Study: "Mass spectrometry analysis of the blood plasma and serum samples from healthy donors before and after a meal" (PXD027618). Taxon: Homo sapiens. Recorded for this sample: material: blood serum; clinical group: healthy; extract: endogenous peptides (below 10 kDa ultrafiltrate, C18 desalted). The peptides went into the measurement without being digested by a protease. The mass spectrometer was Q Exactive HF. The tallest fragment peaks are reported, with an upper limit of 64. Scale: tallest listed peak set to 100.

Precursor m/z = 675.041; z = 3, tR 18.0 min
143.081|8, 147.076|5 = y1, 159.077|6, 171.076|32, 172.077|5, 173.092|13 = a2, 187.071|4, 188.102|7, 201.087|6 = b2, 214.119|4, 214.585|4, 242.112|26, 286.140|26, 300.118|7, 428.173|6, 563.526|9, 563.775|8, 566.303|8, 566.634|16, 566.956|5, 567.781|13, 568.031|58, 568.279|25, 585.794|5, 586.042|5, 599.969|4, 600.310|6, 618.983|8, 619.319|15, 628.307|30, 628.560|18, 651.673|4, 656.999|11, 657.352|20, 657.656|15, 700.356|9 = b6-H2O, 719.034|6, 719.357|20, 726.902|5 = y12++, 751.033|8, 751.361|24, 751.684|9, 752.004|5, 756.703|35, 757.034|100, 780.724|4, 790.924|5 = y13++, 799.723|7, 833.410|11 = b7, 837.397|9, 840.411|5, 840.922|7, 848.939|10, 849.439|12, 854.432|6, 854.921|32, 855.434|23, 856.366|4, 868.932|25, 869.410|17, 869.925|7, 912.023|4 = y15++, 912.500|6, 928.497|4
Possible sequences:
- AEIEKFDKSKLKKTETQ, probability 0.90
Molecular formula: C89H151N23O30
Monoisotopic mass: 2022.0997 Da
Matched intensity: 7%
Cleavages seen: 5 of 16
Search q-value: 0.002
Neutral mass: 2022.101 Da
Residues whose order the peaks leave open: A1-E2, I3-E4, F6-D7, K8-T16